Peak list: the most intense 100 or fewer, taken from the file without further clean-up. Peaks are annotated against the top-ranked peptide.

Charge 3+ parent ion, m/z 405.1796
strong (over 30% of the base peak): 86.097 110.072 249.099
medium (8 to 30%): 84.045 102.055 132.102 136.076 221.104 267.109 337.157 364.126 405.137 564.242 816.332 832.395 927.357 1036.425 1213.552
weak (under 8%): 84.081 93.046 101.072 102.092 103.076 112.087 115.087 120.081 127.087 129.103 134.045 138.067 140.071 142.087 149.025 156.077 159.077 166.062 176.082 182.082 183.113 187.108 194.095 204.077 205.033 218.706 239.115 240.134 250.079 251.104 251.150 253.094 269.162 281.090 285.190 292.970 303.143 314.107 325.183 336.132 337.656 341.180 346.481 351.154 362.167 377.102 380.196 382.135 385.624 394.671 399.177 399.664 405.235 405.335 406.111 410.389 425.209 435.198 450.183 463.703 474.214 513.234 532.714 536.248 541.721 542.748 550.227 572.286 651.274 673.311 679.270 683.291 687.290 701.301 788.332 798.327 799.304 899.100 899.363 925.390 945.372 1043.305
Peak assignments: 84.045 is imm E-H2O; 86.097 is imm L/I; 102.055 is a1+; 110.072 is imm H; 112.087 is imm R-NH3; 132.102 is y1+; 136.076 is imm Y; 239.115 is a2+; 249.099 is b2-H2O+; 251.150 is y2-H2O+; 253.094 is internal-HD; 267.109 is b2+; 269.162 is y2+; 351.154 is b5++; 362.167 is y8+++; 364.126 is b3-H2O+; 380.196 is y3-H2O+; 382.135 is b3+; 399.177 is precursor-H2O+++; 399.664 is b6-H2O++; 435.198 is internal-DYR; 474.214 is y7++; 513.234 is y4+; 532.714 is b8-H2O++; 541.721 is b8++; 542.748 is y8++; 550.227 is internal-DYRD; 564.242 is internal-YRDE; 673.311 is a5+; 683.291 is b5-H2O+; 701.301 is b5+; 788.332 is a6+; 798.327 is b6-H2O+; 799.304 is b6-NH3+; 816.332 is b6+; 832.395 is y6+; 927.357 is b7-H2O+; 945.372 is b7+
Proposed sequence: EHDYRDEHL 99%
Modifications: none
Elemental formula: C51H72N16O19
Theoretical neutral mass: 1212.5160 Da
Protein: Cytoplasmic dynein 1 light intermediate chain 2 (DYNC1LI2, O43237)
Location: 243-251
Species: Homo sapiens
Neutral mass: 1212.517 Da
Order not fixed by the main ion series: Y4-R5

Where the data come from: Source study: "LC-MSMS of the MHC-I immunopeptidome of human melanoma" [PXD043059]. Source organism: Homo sapiens. Sample details: extract: MHC class I immunoprecipitated peptides. The samples were not digested with a protease. The peptides were measured on orbitrap.